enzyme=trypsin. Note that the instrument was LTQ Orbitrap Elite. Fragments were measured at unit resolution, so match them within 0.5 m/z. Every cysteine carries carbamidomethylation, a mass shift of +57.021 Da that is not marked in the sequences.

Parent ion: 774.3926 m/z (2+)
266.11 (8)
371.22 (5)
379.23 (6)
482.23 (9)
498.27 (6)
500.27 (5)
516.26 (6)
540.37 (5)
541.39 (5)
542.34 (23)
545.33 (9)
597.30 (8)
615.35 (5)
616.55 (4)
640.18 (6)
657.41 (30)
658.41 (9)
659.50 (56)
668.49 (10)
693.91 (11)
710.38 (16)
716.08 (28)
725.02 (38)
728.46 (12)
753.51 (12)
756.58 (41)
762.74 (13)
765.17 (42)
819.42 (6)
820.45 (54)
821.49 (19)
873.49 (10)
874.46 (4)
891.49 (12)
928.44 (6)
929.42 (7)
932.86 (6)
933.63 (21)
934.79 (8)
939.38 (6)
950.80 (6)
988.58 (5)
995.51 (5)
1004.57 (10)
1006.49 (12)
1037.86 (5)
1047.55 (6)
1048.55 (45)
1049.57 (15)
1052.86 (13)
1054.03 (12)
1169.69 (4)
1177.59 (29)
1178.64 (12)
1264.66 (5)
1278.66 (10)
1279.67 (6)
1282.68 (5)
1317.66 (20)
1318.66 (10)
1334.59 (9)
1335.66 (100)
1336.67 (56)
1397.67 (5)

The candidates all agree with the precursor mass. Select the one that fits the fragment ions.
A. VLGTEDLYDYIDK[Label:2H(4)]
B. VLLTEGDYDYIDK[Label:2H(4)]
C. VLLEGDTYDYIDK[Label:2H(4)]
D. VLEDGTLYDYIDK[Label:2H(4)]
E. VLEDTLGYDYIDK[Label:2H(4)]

Option A. For the b and y ions, the match counts are 22 for A, 14 for B, 14 for C, 16 for D and 14 for E.

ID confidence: very strong
Interpreted peaks: 266.11 [y2], 371.22 [b4], 379.23 [y3], 482.23 [b5-H2O], 500.27 [b5], 542.34 [y4], 597.30 [b6-H2O], 615.35 [b6], 657.41 [y5], 658.41 [y5 iso1], 659.50 [y11-H2O 2+], 668.49 [y11 2+], 710.38 [b7-H2O], 716.08 [y12-H2O 2+], 725.02 [y12 2+], 728.46 [b7], 765.17 [precursor-H2O 2+], 820.45 [y6], 821.49 [y6 iso1], 873.49 [b8-H2O], 874.46 [b8-H2O iso1], 891.49 [b8], 933.63 [y7], 934.79 [y7 iso1], 988.58 [b9-H2O], 1006.49 [b9], 1048.55 [y8], 1049.57 [y8 iso1], 1169.69 [b10], 1177.59 [y9], 1178.64 [y9 iso1], 1264.66 [b11-H2O], 1278.66 [y10], 1279.67 [y10 iso1], 1282.68 [b11], 1317.66 [y11-H2O], 1335.66 [y11], 1336.67 [y11 iso1], 1397.67 [b12]